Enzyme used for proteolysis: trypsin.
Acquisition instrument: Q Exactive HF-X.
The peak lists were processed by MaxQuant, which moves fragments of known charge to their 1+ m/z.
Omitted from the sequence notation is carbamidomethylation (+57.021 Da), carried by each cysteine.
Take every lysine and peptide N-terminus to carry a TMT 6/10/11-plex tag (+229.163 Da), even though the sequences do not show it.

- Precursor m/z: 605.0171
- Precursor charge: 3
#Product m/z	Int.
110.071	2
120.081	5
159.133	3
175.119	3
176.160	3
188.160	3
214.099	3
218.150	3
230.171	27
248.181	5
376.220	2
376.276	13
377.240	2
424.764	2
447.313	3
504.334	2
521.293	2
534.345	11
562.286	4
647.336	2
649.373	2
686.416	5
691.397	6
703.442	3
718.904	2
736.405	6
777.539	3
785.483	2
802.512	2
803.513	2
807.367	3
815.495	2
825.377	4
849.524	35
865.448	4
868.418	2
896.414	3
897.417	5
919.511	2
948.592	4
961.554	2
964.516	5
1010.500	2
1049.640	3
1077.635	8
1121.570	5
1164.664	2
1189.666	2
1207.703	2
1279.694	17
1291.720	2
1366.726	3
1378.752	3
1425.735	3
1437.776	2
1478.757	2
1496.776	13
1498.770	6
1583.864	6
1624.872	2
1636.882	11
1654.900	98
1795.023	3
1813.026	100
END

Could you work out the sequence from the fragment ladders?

Precursor neutral mass is 1812.029 Da (m/z 605.0171, charge state 3+).

y series read C-terminus first; origin at water plus a proton (19.018):
y1 376.276: +357.258 = K(+229.16)
y2 447.313: +71.037 = A
y3 534.345: +87.032 = S
y4 649.373: +115.028 = D
y5 736.405: +87.032 = S
y6 865.448: +129.043 = E
y7 964.516: +99.068 = V
Whole peptide (MH+) minus the last y ion: 848.52 = a gap, not read here

b ladder, read from the N-terminal end, beginning with a proton (1.007):
b1 377.240: +376.233 = F with the terminal +229.16
b3 849.524: +472.284 = maybe D + K(+229.16); order not shown
b4 948.592: +99.068 = V
b5 1077.635: +129.043 = E
b6 1164.664: +87.029 = S
b7 1279.694: +115.030 = D
b8 1366.726: +87.032 = S
b9 1437.776: +71.050 = A
From the end of the b ladder to the whole peptide (MH+, less water): 357.25 = K(+229.16)

Sequence with mass gaps: F[472.284 Da]VESDSAK.

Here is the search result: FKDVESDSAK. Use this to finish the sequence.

Gap 472.284 -> K[TMT6plex]D (472.285)
Calculated mass 1812.024 Da; observed 1812.029 Da.

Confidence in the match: 99%
Peaks accounted for: 120.081: imm F, 230.171: tag ion, 376.276: y1, 377.240: b1, 447.313: y2, 534.345: y3, 649.373: y4, 718.904: y9++, 736.405: y5, 849.524: b3, 865.448: y6, 948.592: b4, 964.516: y7, 1049.640: a5, 1077.635: b5, 1164.664: b6, 1279.694: b7, 1366.726: b8, 1437.776: b9, 1813.026: parent